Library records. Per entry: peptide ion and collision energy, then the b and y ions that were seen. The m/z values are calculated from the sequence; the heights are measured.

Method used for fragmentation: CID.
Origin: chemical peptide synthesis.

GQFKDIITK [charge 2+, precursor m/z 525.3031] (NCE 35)
186.087	310	b2
231.129	60	b4^2
248.160	480	y2
288.642	50	b5^2
333.156	160	b3
359.229	30	y6^2
361.245	160	y3
432.763	789	y7^2
452.250	140	b8^2
461.251	60	b4
474.329	619	y4
496.792	160	y8^2
576.278	440	b5
589.356	569	y5
689.362	200	b6
717.451	589	y6
802.446	480	b7
864.519	999	y7
903.493	250	b8

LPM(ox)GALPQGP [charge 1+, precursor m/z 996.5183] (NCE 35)
398.203	230	y4
486.238	130	b5
511.287	80	y5
599.322	999	b6
639.346	30	y7
696.375	40	b7
786.381	70	y8
824.433	280	b8
881.455	410	b9
883.434	50	y9

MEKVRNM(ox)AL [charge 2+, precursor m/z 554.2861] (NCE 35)
203.139	21	y2
261.090	146	b2
350.174	42	y3
360.197	42	y6^2
389.185	83	b3
424.245	770	y7^2
453.220	187	b7^2
464.217	104	y4
488.254	999	b4
620.318	375	y5
644.355	62	b5
719.387	437	y6
758.398	42	b6
847.482	229	y7
905.433	42	b7
976.470	62	b8

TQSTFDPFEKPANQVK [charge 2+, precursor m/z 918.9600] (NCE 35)
374.240	30	y3
559.320	20	y5
579.319	60	y10^2
639.804	20	b11^2
656.373	380	y6
680.289	260	b6
710.367	40	y12^2
760.891	70	y13^2
784.468	200	y7
796.373	70	b14^2
804.407	250	y14^2
845.907	40	b15^2
868.436	20	y15^2
924.410	10	b8
1053.452	120	b9
1060.579	40	y9
1157.631	999	y10
1181.547	60	b10
1272.658	150	y11
1419.727	60	y12
1463.680	30	b13
1520.774	20	y13
1591.739	20	b14
1607.806	20	y14
1690.807	20	b15

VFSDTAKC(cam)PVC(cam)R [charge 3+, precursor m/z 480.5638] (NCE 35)
247.144	120	b2
266.139	20	y4^2
346.154	30	y5^2
434.218	20	y3
445.720	40	y7^2
449.203	10	b4
455.210	20	b8^2
496.244	30	y8^2
531.271	60	y4
553.758	40	y9^2
597.274	999	y10^2
670.808	170	y11^2
691.301	10	y5

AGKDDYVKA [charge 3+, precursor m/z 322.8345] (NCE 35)
129.066	61	b2
186.598	15	b4^2
218.150	45	y2
240.644	30	y4^2
244.111	121	b5^2
317.218	318	y3
419.719	106	y7^2
439.224	45	b8^2
448.230	999	y8^2
480.282	61	y4
487.215	45	b5

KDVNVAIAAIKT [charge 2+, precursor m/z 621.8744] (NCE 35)
244.129	30	b2
248.160	130	y2
343.198	60	b3
361.245	40	y3
370.719	10	b7^2
406.237	60	b8^2
432.282	40	y4
441.756	40	b9^2
457.241	20	b4
498.298	20	b10^2
503.319	120	y5
556.309	120	b5
557.827	30	y11^2
562.345	20	b11^2
627.346	40	b6
687.440	170	y7
740.430	200	b7
786.508	40	y8
811.467	140	b8
882.504	370	b9
900.551	70	y9
995.588	999	b10
999.620	90	y10
1114.647	200	y11
1123.683	10	b11